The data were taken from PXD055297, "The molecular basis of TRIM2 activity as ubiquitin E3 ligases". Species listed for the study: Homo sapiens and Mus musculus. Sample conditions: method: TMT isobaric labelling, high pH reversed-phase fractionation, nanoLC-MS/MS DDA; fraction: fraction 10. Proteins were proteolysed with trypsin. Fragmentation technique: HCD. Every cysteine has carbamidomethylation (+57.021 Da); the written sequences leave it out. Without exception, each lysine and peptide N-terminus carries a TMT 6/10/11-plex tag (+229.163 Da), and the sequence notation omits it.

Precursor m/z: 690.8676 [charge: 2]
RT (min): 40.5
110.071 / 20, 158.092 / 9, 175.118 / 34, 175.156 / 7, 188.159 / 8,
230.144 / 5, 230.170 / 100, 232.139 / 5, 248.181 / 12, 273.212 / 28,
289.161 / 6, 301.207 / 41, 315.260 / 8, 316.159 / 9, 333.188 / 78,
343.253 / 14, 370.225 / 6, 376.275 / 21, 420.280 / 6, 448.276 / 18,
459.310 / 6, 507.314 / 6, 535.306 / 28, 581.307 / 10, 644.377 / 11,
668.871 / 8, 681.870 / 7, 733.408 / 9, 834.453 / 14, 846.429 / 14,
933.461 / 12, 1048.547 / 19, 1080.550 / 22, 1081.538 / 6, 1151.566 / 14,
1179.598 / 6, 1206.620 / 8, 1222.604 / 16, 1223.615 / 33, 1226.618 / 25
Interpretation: AFSPTTVN[+0.9840]TGR
Estimated confidence: near certain
Modified residues: deamidation on N8; Formula: C57[13C]4H98N15[15N]O20; Precursor error: -3.0 ppm; Measured neutral mass: 1379.721 Da; Order not shown by the fragments: P4-T5, V7-N8
Peak assignments:
y1	175.12
y2	232.14
y3	333.19
y8	846.43
y9	933.46
b1	301.21
b2	448.28
b3	535.31
b5	733.41
b6	834.45
b8	1048.55
b10	1206.62
y1-NH3	158.09
y3-NH3	316.16
a1	273.21
a2	420.28
a3	507.31
p-H2O²⁺	681.87
intact tag	230.17